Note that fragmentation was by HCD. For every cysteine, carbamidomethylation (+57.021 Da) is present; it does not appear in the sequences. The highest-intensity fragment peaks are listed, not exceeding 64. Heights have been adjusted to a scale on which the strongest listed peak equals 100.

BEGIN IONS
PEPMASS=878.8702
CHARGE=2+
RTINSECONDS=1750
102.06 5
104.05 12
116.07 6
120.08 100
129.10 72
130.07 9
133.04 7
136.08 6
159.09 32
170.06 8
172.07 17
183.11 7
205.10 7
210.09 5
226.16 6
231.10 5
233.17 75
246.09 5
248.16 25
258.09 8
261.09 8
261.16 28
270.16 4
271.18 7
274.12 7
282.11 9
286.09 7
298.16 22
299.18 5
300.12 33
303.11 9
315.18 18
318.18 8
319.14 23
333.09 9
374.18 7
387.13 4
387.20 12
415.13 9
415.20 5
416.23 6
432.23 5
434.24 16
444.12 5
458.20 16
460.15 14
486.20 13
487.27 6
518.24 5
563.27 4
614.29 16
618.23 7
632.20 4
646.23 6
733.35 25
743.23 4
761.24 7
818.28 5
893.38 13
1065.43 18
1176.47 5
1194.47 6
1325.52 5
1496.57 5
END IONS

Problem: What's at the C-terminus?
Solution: The residue is threonine (T).

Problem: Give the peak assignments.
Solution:
y2 +KT 248.16
y3 +W 434.24
y6 +PSD 733.35
y7 +C 893.38
y9 +GD 1065.43
y10 +E 1194.47
y11 +M 1325.52
b2 +LF 261.16
b3 +G 318.18
b4 +N 432.23
b5 +M 563.27
y1-H2O 102.06
y3-H2O 416.23
y10-H2O 1176.47
b4-NH3 415.20
a2 233.17
GN internal 172.07
FG internal 205.10
NM internal 246.09
CP internal 258.09
ME internal 261.09
PSD-H2O internal 282.11
PSD internal 300.12
GNM internal 303.11
WK internal 315.18
FGN internal 319.14
GDC internal 333.09
DCPS internal 460.15
PSDW internal 486.20
PSDWK internal 614.29
imm(M) 104.05
imm(F) 120.08
imm(C(cam)) 133.04
imm(W) 159.09

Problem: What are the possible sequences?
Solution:
#1 LFGNMEGDCPSDWKT (secure, 99%)

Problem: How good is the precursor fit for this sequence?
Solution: The theoretical value, m/z 878.8689, yields a relative error of +1.5 ppm.

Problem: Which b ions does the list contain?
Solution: b2, b3, b4 and b5.